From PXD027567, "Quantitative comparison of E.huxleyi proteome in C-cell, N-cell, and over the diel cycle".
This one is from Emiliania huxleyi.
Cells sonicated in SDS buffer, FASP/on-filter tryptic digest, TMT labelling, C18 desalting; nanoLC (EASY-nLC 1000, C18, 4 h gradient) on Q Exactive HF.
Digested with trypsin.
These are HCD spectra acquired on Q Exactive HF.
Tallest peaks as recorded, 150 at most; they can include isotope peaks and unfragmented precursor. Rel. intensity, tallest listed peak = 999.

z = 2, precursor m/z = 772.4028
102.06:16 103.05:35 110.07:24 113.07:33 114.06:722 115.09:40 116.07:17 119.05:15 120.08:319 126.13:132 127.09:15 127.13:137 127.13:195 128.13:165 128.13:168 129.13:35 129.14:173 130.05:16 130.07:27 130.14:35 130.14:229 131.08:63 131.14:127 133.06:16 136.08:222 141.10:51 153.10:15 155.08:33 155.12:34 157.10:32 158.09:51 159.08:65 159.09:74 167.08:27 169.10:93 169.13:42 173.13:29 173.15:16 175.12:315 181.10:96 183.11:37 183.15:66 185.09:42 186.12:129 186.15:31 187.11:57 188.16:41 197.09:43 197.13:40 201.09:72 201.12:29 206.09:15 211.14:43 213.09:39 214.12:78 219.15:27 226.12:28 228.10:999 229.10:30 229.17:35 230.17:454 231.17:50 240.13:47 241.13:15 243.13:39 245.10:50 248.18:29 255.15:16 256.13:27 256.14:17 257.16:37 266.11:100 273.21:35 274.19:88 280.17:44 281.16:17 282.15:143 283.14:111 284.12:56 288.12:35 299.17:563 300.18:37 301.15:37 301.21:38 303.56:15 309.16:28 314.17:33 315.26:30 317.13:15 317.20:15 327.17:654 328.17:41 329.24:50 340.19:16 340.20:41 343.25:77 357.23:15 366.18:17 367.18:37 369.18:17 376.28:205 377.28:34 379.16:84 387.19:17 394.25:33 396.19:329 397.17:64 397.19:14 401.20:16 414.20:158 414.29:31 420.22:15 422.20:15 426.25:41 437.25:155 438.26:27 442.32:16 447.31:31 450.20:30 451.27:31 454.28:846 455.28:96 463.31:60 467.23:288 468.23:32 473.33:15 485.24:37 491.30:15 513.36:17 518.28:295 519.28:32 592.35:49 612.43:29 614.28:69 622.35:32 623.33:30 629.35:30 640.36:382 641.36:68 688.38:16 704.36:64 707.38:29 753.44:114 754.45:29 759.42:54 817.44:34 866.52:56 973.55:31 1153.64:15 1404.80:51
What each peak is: 175.12 = y1, 274.19 = y2, 518.28 = y4, 704.36 = y5, 817.44 = y6, 114.06 = b1, 228.10 = b2, 327.17 = b3, 414.20 = b4, 485.24 = b5, 614.28 = b6, 158.09 = y1-NH3, 257.16 = y2-NH3, 357.23 = y3-CH4SO, 454.28 = y4-CH4SO, 640.36 = y5-CH4SO, 753.44 = y6-CH4SO, 866.52 = y7-CH4SO, 1153.64 = y10-CH4SO, 309.16 = b3-H2O, 396.19 = b4-H2O, 397.17 = b4-NH3, 467.23 = b5-H2O, 299.17 = a3, 131.08 = int. SA-CO, 159.08 = int. SA, 169.10 = int. VS-H2O, 186.12 = int. NV-CO, 187.11 = int. VS, 201.09 = int. AE, 214.12 = int. NV, 243.13 = int. EL, 245.10 = int. PM[+15.9949], 283.14 = int. NVS-H2O, 288.12 = int. SAE, 301.15 = int. NVS, 314.17 = int. AEL, 387.19 = int. VSAE, 401.20 = int. SAEL, 102.06 = imm E, 159.09 = imm W, 126.13 = reporter, 127.13 = reporter, 127.13 = reporter, 128.13 = reporter, 128.13 = reporter, 129.13 = reporter, 129.14 = reporter, 130.14 = reporter, 130.14 = reporter, 131.14 = reporter, 229.10 = b2 M+1, 300.18 = a3 M+1, 328.17 = b3 M+1, 397.19 = b4-H2O M+1, 455.28 = y4-CH4SO M+1, 468.23 = b5-H2O M+1, 519.28 = y4 M+1, 641.36 = y5-CH4SO M+1, 754.45 = y6-CH4SO M+1
Sequences that fit:
#1 [+42.0106]-ANVSAELLWPM[+15.9949]VR, probability 0.99
Mods: acetylation on the N-terminus and oxidation on M11; Formula: C69H110N18O20S; Precursor error: +3.0 ppm; Share of listed intensity explained: 68%; Order not shown by the fragments: P10-M11